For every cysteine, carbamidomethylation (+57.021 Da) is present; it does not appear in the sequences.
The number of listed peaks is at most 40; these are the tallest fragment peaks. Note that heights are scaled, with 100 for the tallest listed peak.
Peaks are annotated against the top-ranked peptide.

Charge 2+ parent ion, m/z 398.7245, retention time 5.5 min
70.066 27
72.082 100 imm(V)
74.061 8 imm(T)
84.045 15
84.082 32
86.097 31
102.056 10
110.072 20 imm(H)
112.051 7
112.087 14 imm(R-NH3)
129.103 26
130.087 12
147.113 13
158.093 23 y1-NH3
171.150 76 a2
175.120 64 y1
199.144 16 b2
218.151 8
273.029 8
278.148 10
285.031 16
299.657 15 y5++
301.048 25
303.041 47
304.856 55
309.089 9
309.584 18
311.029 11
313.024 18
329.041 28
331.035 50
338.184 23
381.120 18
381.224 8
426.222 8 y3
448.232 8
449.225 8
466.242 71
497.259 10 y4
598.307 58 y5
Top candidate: VVTANHR
ID confidence: highly likely, 95%
Other possibilities: none
Modifications: none
Precursor error: -0.9 ppm
Intensity explained: 40%
Protein: GTPase-activating protein and VPS9 domain-containing protein 1 (GAPVD1, Q14C86)
Location: 1354-1360
Species: Homo sapiens
Residues the ladder does not order: N5-H6

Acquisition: Sample from Homo sapiens. Conditions of this sample: time: 1 h; method: label-free. Proteins were cut into peptides with trypsin. Fragmented by HCD.